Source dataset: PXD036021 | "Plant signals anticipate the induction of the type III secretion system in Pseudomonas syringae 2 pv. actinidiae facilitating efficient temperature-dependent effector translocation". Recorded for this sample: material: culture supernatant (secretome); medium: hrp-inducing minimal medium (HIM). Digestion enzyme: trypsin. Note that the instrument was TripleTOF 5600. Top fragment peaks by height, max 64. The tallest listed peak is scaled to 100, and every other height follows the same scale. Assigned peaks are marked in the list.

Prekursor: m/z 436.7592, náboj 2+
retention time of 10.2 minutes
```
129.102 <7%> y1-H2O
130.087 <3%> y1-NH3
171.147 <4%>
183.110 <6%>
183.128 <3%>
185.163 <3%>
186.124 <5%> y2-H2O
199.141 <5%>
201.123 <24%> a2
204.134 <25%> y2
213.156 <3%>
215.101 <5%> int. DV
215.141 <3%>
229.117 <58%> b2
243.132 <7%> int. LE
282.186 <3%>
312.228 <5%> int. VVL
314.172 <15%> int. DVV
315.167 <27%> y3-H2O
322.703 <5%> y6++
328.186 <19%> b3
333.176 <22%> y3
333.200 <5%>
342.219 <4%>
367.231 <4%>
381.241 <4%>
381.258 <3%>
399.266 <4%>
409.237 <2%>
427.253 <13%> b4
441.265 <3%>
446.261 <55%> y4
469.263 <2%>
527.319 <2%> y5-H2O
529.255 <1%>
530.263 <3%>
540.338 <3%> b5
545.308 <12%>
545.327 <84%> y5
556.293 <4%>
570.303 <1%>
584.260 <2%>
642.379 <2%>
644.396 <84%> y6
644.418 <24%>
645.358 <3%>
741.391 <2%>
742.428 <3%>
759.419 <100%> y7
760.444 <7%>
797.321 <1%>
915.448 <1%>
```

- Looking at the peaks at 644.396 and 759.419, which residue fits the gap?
  The peaks are 115.023 apart, matching aspartate (D) with residue mass 115.027.

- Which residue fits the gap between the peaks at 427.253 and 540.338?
  gap=113.085; residue=leucine or isoleucine (L/I); residue mass=113.084

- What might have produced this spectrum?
  LDVVLEGK (0.99)

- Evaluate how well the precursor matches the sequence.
  Theory gives m/z 436.7580; the error is then +2.7 ppm.

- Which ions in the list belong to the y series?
  y2, y3, y4, y5, y6 and y7.